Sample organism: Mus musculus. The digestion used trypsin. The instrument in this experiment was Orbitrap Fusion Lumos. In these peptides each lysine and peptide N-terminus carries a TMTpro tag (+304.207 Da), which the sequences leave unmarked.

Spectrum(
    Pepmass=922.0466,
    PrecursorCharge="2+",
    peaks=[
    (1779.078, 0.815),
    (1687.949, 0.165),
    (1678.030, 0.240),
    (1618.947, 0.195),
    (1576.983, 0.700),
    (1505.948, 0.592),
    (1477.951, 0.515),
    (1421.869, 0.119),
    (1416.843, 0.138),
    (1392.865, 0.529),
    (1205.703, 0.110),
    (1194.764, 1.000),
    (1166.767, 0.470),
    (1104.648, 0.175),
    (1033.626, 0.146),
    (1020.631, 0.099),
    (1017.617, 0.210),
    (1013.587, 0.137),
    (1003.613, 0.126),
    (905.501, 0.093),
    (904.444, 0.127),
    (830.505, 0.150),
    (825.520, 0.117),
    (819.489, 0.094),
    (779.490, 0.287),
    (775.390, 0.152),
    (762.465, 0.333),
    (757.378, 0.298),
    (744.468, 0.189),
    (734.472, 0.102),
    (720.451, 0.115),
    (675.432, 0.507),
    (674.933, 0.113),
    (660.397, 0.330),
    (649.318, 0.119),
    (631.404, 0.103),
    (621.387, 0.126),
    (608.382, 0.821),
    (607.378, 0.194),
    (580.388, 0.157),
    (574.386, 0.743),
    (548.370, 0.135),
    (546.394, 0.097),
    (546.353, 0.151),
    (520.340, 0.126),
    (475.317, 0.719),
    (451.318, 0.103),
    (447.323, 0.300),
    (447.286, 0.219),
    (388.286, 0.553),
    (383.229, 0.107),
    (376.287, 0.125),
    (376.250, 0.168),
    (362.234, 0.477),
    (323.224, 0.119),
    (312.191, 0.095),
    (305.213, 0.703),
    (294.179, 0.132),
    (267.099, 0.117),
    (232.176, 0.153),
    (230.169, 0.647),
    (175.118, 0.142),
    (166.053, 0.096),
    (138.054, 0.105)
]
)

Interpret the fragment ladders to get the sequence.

The precursor appears at m/z 922.0466 with charge 2+; its neutral mass is 1842.079 Da.

y series, read from the C-terminus, beginning at water plus a proton (19.018):
y1 166.053: +147.035 = M(+15.99)
y2 267.099: +101.046 = T
y? 649.318: +382.219 = an open gap
Step from the final y ion to the whole peptide (MH+): 1193.77 = an open gap

The b-ion series, read from the N-terminus, with a start of 1.007 (one proton):
b1 362.234: +361.227 = G with the terminal +304.21
b2 475.317: +113.083 = L/I
b3 574.386: +99.069 = V
b4 675.432: +101.046 = T
b5 762.465: +87.033 = S
b6 1194.764: +432.299 = K(+304.21)
b8 1392.865: +198.101 = a gap that could be P + T
b9 1505.948: +113.083 = L/I
b10 1576.983: +71.035 = A
b11 1678.030: +101.047 = T
From the final b ion to the full peptide (MH+, water subtracted): 147.05 = M(+15.99)

The steps fix GLVTSK[gap 198.101]LATM[Oxidation], where a mass stands for residues that they leave open. Any L could be I.

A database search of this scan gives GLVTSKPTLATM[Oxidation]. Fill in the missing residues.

- PT: calculated 198.100, observed 198.101
Its calculated mass is 1842.078 Da, and the precursor gives 1842.079.

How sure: secure
Peaks accounted for: {"166.053": "y1", "267.099": "y2", "649.318": "y6", "362.234": "b1", "475.317": "b2", "574.386": "b3", "675.432": "b4", "762.465": "b5", "1194.764": "b6", "1392.865": "b8", "1505.948": "b9", "1576.983": "b10", "1678.030": "b11", "1017.617": "y7-CH4SO", "1104.648": "y8-CH4SO", "1205.703": "y9-CH4SO", "447.323": "a2", "546.394": "a3", "734.472": "a5", "1166.767": "a6", "1477.951": "a9", "294.179": "int PTL-H2O", "312.191": "int PTL", "383.229": "int PTLA", "621.387": "int TSK", "631.404": "int KPT", "720.451": "int VTSK", "305.213": "tag ion"}